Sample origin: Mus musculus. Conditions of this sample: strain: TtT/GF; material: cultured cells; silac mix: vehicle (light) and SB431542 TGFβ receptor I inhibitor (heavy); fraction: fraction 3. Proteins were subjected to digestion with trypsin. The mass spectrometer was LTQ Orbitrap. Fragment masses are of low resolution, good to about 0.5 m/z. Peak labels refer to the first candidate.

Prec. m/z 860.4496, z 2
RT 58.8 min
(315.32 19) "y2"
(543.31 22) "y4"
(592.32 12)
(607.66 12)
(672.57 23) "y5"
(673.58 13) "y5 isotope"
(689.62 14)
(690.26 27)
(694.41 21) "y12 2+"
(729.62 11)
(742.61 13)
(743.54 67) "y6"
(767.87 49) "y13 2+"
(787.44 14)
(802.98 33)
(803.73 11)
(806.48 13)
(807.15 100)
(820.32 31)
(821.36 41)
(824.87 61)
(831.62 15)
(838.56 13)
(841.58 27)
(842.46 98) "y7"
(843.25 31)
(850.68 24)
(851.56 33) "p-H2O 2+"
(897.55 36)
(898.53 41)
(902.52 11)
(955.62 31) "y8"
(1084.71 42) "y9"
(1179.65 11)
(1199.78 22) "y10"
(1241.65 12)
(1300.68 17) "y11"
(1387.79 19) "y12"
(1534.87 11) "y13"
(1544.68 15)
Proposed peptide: GQFSTDELVAEVEK[+6.0201]R[+6.0201], almost certain
Modified residues: a heavy SILAC label on K14 and a heavy SILAC label on R15 | Chemical formula: C61[13C]12H118N20O27 | Monoisotopic mass: 1718.8878 Da | Precursor mass error: -1.8 ppm | Share of listed intensity explained: 44% | Residues whose order the peaks leave open: G1-Q2, V12-E13, K14-R15